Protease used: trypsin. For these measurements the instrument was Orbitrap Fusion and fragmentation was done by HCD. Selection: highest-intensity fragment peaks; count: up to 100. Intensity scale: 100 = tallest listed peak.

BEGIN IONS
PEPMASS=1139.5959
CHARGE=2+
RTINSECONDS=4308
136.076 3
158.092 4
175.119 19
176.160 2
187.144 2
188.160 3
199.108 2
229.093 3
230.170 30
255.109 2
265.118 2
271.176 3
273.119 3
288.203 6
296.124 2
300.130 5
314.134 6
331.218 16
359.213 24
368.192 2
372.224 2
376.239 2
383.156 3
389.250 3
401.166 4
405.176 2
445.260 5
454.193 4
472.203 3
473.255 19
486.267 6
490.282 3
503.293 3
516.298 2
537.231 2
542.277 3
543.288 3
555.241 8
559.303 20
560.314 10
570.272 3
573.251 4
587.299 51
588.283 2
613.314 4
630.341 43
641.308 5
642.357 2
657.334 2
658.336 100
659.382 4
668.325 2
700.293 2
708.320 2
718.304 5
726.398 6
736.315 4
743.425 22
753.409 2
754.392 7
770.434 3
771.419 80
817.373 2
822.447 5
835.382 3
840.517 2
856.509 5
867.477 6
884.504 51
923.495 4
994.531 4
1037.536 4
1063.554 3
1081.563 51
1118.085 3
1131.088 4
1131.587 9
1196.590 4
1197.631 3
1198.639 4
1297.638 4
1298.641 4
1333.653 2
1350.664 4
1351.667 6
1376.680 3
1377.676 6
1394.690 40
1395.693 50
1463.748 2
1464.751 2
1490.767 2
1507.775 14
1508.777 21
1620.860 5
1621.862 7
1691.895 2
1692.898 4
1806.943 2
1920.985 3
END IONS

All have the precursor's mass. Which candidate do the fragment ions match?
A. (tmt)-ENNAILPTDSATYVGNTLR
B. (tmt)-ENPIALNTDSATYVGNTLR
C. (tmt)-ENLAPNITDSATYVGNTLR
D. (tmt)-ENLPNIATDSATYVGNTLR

A; (tmt)-ENNAILPTDSATYVGNTLR. Ion types: b and y; matched: 24 for A, 15 for B, 15 for C and 15 for D.

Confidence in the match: 99%
Annotated peaks:
136.076  imm. Y
158.092  y1-NH3
175.119  y1
199.108  internal-PT
229.093  internal-NN
230.170  tag ion
255.109  internal-GNT-H2O
265.118  internal-TY
271.176  y2-NH3
273.119  internal-GNT
288.203  y2
296.124  internal-PTD-H2O
300.130  internal-NNA
314.134  internal-PTD
331.218  a1
359.213  b1
372.224  y3-NH3
389.250  y3
401.166  internal-PTDS
445.260  a2
472.203  internal-PTDSA
473.255  b2
486.267  y4-NH3
503.293  y4
543.288  y5-NH3
559.303  a3
560.314  y5
570.272  b3-NH3
573.251  internal-PTDSAT
587.299  b3
630.341  a4
641.308  b4-NH3
642.357  y6-NH3
658.336  b4
659.382  y6
743.425  a5
753.409  b5-H2O
754.392  y14++
771.419  b5
822.447  y7
856.509  a6
867.477  b6-NH3
884.504  b6
923.495  y8
994.531  y9
1063.554  y10-H2O
1081.563  y10
1131.088  prec-NH3++
1131.587  prec-NH3++ iso1
1196.590  y11
1197.631  b9
1198.639  b9 iso1
1297.638  y12
1298.641  y12 iso1
1376.680  y13-H2O
1377.676  y13-NH3
1394.690  y13
1395.693  y13 iso1
1507.775  y14
1508.777  y14 iso1
1620.860  y15
1621.862  y15 iso1
1691.895  y16
1692.898  y16 iso1